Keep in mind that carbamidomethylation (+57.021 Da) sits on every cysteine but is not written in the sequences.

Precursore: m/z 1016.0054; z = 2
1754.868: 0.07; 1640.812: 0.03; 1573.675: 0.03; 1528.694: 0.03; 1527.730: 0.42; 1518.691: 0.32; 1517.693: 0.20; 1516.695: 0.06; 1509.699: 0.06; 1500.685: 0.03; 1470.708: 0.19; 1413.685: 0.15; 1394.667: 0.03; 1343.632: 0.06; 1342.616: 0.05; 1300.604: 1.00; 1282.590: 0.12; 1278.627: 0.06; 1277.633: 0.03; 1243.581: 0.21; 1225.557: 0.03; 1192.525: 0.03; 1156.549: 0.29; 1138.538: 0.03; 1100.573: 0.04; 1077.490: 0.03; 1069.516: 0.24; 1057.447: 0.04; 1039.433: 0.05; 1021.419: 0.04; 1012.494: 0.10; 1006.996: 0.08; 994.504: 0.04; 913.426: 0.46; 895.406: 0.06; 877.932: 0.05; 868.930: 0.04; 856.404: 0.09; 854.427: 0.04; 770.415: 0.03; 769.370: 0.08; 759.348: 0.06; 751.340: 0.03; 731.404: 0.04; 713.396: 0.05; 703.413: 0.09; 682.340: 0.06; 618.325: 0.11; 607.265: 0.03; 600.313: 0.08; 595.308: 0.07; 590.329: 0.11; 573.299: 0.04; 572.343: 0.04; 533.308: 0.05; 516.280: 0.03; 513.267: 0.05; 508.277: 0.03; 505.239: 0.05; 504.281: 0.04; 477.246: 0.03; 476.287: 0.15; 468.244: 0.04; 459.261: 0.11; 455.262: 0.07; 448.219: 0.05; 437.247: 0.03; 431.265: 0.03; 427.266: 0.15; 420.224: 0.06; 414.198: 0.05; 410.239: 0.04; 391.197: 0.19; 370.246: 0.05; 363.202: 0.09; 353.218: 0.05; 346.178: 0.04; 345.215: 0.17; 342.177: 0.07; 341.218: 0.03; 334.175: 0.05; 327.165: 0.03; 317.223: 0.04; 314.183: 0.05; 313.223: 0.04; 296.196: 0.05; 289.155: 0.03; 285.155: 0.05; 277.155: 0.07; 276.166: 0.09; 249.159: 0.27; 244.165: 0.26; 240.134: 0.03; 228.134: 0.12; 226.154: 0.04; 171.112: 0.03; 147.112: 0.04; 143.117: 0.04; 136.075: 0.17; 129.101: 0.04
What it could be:
  YIGGLGGIGSSGVGSSSSYTPK (prob. 0.99)
Modified residues: none | Molecular formula: C88H139N23O32 | Calculated mass: 2029.9956 Da | Explained intensity: 68% | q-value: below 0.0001
What each peak is: 129.101 -> y1-18 | 136.075 -> immonium Y | 143.117 -> int. IG-28 | 147.112 -> y1 | 171.112 -> int. IG | 226.154 -> y2-18 | 228.134 -> int. IGG | 244.165 -> y2 | 249.159 -> a2 | 277.155 -> b2 | 285.155 -> int. GGLG | 334.175 -> b3 | 341.218 -> int. IGGL | 345.215 -> y3 | 363.202 -> a4 | 391.197 -> b4 | 476.287 -> a5 | 504.281 -> b5 | 508.277 -> y4 | 590.329 -> a7 | 595.308 -> y5 | 600.313 -> b7-18 | 618.325 -> b7 | 682.340 -> y6 | 703.413 -> a8 | 713.396 -> b8-18 | 731.404 -> b8 | 769.370 -> y7 | 770.415 -> b9-18 | 856.404 -> y8 | 868.930 -> y20-18^2 | 877.932 -> y20^2 | 913.426 -> y9 | 1006.996 -> prec-18^2 | 1012.494 -> y10 | 1069.516 -> y11 | 1100.573 -> b13-18 | 1138.538 -> y12-18 | 1156.549 -> y12 | 1243.581 -> y13 | 1282.590 -> y14-18 | 1300.604 -> y14 | 1413.685 -> y15 | 1470.708 -> y16 | 1527.730 -> y17 | 1640.812 -> y18 | 1754.868 -> y20
Probable second peptide in the scan: ADLNVPLDDNQNITDDTR (2+), giving 276.166 -> y2 | 414.198 -> b4 | 513.267 -> b5 | 607.265 -> y5 | 1516.695 -> y13

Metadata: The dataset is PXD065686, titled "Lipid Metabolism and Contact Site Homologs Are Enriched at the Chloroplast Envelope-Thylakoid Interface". Species sampled: Lathyrus oleraceus. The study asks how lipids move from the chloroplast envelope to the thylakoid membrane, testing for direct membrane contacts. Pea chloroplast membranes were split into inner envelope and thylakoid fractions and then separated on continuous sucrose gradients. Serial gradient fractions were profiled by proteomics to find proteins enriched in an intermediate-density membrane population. Sample details: material: chloroplast membrane fraction; extract: sucrose gradient membrane fraction, in-gel tryptic digest. Digestion enzyme: trypsin. Run on Orbitrap Eclipse.